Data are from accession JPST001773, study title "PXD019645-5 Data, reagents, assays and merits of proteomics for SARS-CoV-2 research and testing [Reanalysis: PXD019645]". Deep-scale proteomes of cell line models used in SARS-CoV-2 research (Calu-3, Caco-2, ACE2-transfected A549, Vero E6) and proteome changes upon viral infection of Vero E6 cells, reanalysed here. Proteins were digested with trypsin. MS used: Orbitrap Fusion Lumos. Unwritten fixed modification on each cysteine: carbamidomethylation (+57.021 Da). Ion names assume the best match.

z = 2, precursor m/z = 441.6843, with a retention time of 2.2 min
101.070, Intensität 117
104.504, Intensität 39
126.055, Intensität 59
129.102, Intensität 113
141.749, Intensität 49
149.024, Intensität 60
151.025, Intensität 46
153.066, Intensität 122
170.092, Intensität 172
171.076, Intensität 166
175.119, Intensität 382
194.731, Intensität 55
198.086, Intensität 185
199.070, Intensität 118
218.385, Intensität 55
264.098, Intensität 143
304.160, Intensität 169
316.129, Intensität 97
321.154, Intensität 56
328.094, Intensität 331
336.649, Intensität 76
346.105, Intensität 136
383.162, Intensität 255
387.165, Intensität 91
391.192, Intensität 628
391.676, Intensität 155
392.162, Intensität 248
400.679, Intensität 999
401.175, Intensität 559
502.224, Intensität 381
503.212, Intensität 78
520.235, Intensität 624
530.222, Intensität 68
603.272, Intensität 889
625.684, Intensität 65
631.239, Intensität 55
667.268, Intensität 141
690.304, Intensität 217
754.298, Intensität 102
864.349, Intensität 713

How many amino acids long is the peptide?
7 amino acid residues.

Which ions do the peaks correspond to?
  175.119 y1 +R
  304.160 y2 +E
  391.192 y3 +S
  520.235 y4 +E
  667.268 y5 +M[+15.9949]
  754.298 y6 +S
  502.224 y4-H2O
  503.212 y4-NH3
  603.272 y5-CH4SO
  690.304 y6-CH4SO
  198.086 b2-H2O
  199.070 b2-NH3
  346.105 b3-NH3
  101.070 a1

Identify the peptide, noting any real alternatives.
QSM[+15.9949]ESER (very high, 99%)

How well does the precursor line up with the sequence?
The mass error is -1.0 ppm, as the calculated m/z is 441.6847.

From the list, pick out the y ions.
y1, y2, y3, y4, y5 and y6.